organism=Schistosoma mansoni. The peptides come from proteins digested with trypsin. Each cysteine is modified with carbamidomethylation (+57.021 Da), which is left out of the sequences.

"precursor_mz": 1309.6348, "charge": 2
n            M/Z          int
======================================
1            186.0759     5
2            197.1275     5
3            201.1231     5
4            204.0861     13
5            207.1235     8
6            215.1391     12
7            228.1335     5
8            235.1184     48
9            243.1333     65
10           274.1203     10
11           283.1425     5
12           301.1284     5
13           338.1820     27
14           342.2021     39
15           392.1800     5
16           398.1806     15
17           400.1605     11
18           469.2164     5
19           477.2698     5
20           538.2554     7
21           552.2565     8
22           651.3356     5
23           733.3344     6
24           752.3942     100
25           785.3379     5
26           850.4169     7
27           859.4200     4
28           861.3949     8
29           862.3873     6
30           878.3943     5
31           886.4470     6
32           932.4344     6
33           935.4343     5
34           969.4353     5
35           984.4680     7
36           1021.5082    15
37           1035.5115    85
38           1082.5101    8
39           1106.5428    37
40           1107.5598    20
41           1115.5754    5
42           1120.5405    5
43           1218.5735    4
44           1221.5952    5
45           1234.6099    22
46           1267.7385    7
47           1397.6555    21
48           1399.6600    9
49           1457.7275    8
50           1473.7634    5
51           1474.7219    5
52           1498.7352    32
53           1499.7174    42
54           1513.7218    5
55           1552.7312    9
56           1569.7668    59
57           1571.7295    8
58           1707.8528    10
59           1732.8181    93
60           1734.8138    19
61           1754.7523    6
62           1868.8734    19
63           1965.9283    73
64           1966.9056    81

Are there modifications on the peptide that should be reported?
No, nothing to report.

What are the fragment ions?
  207.1235 int PH-CO
  215.1391 a2+
  235.1184 int PH
  243.1333 b2+
  301.1284 int HY
  338.1820 y2+
  342.2021 b3+
  392.1800 int EVY
  398.1806 int PHY
  469.2164 int PHYA
  538.2554 y4+
  651.3356 y5+
  733.3344 int PHYATY
  752.3942 y6+
  886.4470 b7+
  935.4343 y16++
  984.4680 b17++
  1035.5115 y9+
  1106.5428 y10+
  1120.5405 b9+
  1221.5952 b10+
  1234.6099 y11+
  1397.6555 y12+
  1498.7352 y13+
  1552.7312 y14-NH3+
  1569.7668 y14+
  1732.8181 y15+
  1734.8138 b15-NH3+
  1966.9056 y17+

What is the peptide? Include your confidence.
IEVYFPHYATYQAPADTLAEYR
Match probability: 0.99

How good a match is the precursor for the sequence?
Expected m/z 1309.6317; deviation +2.3 ppm.

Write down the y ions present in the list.
y2, y4, y5, y6, y9, y10, y11, y12, y13, y14, y15, y16 and y17.

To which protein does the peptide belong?
Guanine nucleotide-binding protein G(s) subunit alpha (P30669), residues 292 to 313 (shared; other genes: 1).

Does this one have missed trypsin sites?
No.